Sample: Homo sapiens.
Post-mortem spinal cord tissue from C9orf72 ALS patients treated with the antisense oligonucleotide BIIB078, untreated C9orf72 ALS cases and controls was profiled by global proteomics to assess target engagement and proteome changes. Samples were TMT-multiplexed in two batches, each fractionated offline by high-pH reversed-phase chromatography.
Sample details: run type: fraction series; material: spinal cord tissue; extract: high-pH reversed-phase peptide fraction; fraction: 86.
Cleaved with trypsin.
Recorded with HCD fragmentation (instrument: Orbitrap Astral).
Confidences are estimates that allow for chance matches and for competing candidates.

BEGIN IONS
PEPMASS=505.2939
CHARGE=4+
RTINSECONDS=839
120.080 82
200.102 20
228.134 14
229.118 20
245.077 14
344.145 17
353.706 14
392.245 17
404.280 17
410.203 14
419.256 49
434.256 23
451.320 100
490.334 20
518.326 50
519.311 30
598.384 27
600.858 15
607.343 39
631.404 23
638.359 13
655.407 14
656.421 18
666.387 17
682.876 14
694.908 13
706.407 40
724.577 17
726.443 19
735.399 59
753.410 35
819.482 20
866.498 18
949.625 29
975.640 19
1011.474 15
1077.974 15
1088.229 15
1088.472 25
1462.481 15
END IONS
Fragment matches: 120.080 -> imm. F, 200.102 -> AGA internal, 228.134 -> LN internal, 404.280 -> b1, 451.320 -> y1, 519.311 -> b2, 598.384 -> y2, 655.407 -> y3, 666.387 -> b3, 726.443 -> y4, 735.399 -> b4-H2O, 753.410 -> b4, 866.498 -> b5
Peptide candidates:
#1 (tmtpro)-VDFSLAGALNAGFK(tmtpro) | 99%
Elemental formula: C81[13C]14H150N18[15N]4O25
Monoisotopic mass: 2017.1494 Da
Mass error: -1.4 ppm
Matched intensity: 44%
Organism: Homo sapiens
Order taken from the database: A6-N10